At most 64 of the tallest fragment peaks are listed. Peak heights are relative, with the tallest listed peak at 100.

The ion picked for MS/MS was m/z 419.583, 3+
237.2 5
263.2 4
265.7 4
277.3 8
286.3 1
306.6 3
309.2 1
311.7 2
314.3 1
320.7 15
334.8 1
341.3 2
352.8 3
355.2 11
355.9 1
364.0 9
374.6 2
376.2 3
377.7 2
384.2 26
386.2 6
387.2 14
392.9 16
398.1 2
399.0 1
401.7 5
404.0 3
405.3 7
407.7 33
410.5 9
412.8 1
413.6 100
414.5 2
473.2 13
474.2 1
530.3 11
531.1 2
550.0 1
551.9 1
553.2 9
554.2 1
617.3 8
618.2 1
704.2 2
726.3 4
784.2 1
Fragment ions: 376.2 [y1], 473.2 [y2], 237.2 [y2^2], 530.3 [y3], 265.7 [y3^2], 617.3 [y4], 704.2 [y5], 352.8 [y5^2], 553.2 [b3], 277.3 [b3^2], 320.7 [b4^2], 364.0 [b5^2], 392.9 [b6^2], 355.2 [b5-18^2], 384.2 [b6-18^2 or b6-17^2], 413.6 [parent-18^3], 474.2 [y2 M+1], 531.1 [y3 M+1], 554.2 [b3 M+1], 618.2 [y4 M+1]
Sequences that fit:
- [TMT6plex]-VSHSSGPK[TMT6plex] (near certain, 99%)
PTMs: a TMT 6/10/11-plex tag on the N-terminus and a TMT 6/10/11-plex tag on K8
Elemental formula: C49[13C]8H95N13[15N]2O16
Theoretical neutral mass: 1255.7290 Da
Explained intensity: 69%
Cleavages seen: 5 of 7
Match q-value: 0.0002
Organism: Mus musculus
Order not shown by the fragments: V1-H3

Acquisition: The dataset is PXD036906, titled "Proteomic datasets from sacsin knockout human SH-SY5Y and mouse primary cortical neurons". The sample comes from Mus musculus. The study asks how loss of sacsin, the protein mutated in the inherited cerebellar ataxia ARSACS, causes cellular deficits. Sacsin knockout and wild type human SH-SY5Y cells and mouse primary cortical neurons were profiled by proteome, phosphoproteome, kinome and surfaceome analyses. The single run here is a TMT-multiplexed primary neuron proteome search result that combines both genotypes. Lysates acetone precipitated, reduced, alkylated, trypsin digested, TMT labelled and mixed, high pH reversed-phase fractionated into 24 concatenated fractions; nanoLC C18 on Orbitrap Fusion Lumos in SPS-MS3 mode. enzyme=trypsin. Fragmentation | CID. MS2 resolution: low (0.5 m/z tolerance).